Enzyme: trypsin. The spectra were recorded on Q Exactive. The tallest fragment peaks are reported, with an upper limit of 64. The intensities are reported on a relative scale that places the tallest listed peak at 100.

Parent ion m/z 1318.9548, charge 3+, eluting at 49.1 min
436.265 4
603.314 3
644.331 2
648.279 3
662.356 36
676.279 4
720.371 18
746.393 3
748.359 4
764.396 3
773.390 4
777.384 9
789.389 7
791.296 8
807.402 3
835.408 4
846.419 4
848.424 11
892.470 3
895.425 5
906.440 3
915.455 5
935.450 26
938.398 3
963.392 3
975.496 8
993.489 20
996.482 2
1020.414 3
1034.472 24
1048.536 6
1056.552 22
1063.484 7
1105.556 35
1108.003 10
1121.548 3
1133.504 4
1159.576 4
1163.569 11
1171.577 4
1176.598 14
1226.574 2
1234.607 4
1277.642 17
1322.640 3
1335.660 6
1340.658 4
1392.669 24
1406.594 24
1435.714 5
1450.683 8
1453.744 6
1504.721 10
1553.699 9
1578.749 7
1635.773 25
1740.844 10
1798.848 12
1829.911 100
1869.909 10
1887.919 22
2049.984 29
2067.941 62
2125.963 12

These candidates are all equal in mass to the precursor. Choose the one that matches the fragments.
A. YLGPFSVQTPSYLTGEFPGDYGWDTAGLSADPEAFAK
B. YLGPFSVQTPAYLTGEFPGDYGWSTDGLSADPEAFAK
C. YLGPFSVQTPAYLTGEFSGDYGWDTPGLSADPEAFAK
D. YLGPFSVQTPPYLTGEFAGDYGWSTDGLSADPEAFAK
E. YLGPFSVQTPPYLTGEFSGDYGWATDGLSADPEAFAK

Option A.

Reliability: 99%
Fragment assignments: 662.356 [y6]; 676.279 [int PGDYGW]; 746.393 [b7-18]; 764.396 [b7]; 777.384 [y7]; 848.424 [y8]; 892.470 [b8]; 935.450 [y9]; 975.496 [b9-18]; 1034.472 [y20(2+)]; 1048.536 [y10]; 1105.556 [y11]; 1108.003 [y21(2+)]; 1159.576 [b11-18]; 1176.598 [y12]; 1277.642 [y13]; 1322.640 [b12-18]; 1340.658 [b12]; 1392.669 [y14]; 1435.714 [b13-18]; 1453.744 [b13]; 1578.749 [y15]; 1635.773 [y16]; 1740.844 [b16]; 1798.848 [y17]; 1869.909 [b17-18]; 1887.919 [b17]; 2067.941 [y20]
Further peaks fit a co-eluting peptide: LTGTDVGYPGGLWFDPLGWGSGSPAK, 2+, precursor 1318.15. Ions: 603.314 [y7]; 644.331 [b7]; 789.389 [y8]; 846.419 [y9]; 1056.552 [y11]; 1171.577 [y12]; 1504.721 [y14]